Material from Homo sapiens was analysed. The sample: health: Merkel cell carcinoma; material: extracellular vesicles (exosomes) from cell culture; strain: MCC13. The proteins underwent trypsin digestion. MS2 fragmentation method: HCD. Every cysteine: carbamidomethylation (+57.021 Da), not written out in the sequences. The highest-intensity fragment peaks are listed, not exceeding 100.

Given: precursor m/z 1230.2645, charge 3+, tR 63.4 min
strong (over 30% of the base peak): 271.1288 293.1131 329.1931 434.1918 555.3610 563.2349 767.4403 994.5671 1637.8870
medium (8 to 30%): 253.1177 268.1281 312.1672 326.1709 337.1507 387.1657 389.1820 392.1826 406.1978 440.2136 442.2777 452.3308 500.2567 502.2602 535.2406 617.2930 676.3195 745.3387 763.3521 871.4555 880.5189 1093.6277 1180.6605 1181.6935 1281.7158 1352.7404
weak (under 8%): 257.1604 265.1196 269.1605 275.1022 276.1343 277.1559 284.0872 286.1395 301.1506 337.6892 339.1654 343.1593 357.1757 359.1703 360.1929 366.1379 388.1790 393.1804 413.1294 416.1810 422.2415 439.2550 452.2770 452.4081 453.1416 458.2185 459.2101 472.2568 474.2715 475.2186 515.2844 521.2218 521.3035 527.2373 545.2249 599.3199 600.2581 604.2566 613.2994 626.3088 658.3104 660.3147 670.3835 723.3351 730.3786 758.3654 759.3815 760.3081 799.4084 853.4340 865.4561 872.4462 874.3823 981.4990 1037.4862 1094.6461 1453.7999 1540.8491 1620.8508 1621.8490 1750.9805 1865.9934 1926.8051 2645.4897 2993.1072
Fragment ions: 329.1931 = y3+, 442.2777 = y4+, 555.3610 = y5+, 670.3835 = y6+, 767.4403 = y7+, 880.5189 = y8+, 994.5671 = y9+, 1093.6277 = y10+, 1180.6605 = y11+, 1281.7158 = y12+, 1352.7404 = y13+, 1453.7999 = y14+, 1637.8870 = y16+, 1750.9805 = y17+, 1865.9934 = y18+, 271.1288 = b2+, 434.1918 = b3+, 563.2349 = b4+, 676.3195 = b5+, 763.3521 = b6+, 312.1672 = y3-NH3+, 1620.8508 = y16-NH3+, 253.1177 = b2-H2O+, 416.1810 = b3-H2O+, 545.2249 = b4-H2O+, 658.3104 = b5-H2O+, 745.3387 = b6-H2O+, 874.3823 = b7-H2O+, 406.1978 = a3+, 535.2406 = a4+, 265.1196 = internal EY-CO, 268.1281 = internal PST-H2O, 275.1022 = internal EY-H2O, 277.1559 = internal YL, 286.1395 = internal PST, 293.1131 = internal EY, 301.1506 = internal SVN, 326.1709 = internal DLP, 357.1757 = internal PSTA, 389.1820 = internal PQY, 392.1826 = internal YLD, 439.2550 = internal LDLP, 440.2136 = internal NIPD, 459.2101 = internal ELSE, 617.2930 = internal PQYLD, 730.3786 = internal PQYLDL, 1621.8490 = y16-NH3+ isotope
Putative IDs:
- [Acetyl]-VEYELSEEGDEPQYLDLPSTATSVNIPDLLPGR: very strong, 99%
Elemental formula: C162H250N38O60; Theoretical neutral mass: 3687.7679 Da; Precursor mass error: +1.0 ppm; Explained intensity: 79%; Protein: Fibronectin (FN1, P02751); Location: 752-784; Taxon: Homo sapiens; Neutral mass: 3687.772 Da; Stretches of unproven order: V1-E2, E7-L15, P18-S19, P31-R33